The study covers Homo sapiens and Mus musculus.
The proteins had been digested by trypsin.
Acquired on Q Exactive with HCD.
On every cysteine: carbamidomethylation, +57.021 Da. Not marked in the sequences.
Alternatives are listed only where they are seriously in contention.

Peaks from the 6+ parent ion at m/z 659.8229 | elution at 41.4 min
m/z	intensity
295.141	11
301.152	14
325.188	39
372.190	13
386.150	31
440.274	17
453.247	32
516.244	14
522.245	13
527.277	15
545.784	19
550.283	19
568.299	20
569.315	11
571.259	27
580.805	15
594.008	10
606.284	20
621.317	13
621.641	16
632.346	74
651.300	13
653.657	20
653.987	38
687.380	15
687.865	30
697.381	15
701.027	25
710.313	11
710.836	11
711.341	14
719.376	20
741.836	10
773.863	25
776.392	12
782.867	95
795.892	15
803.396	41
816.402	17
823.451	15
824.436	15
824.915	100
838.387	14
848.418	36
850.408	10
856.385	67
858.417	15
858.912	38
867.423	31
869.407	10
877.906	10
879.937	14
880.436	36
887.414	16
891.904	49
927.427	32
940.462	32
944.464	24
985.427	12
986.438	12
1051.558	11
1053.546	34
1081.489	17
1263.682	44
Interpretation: TQAEQEKEHPIESGM(+15.99)AAPVQQPCQPILNEQEHRK
ID confidence: highly likely
Other contenders: n/a
Modified residues: oxidation on M15 | Calculated monoisotopic mass: 3952.8796 Da | Error: +3.6 ppm | Share of listed intensity explained: 64% | Bonds covered: 17 of 33 | Organism: Mus musculus
Fragment matches: y3+ 440.27 | y4+ 569.32 | y5+ 697.38 | y7+ 940.46 | y8+ 1053.55 | y8++ 527.28 | y10+ 1263.68 | y10++ 632.35 | y12++ 776.39 | y13++ 824.92 | y13+++ 550.28 | y17+++ 701.03 | y21+++ 816.40 | y32^6 621.64 | b3+ 301.15 | b9+ 1081.49 | b12++ 710.84 | b14++ 782.87 | b14+++ 522.25 | b15++ 856.39 | b15+++ 571.26 | b16++ 891.90 | b17++ 927.43 | y11-NH3++ 687.87 | y14-H2O++ 879.94 | y14-NH3++ 880.44 | y15-NH3++ 944.46 | b14-H2O++ 773.86 | int(PVQ) 325.19 | int(QPC) 386.15 | int(PVQQ) 453.25 | b12++ isotope 711.34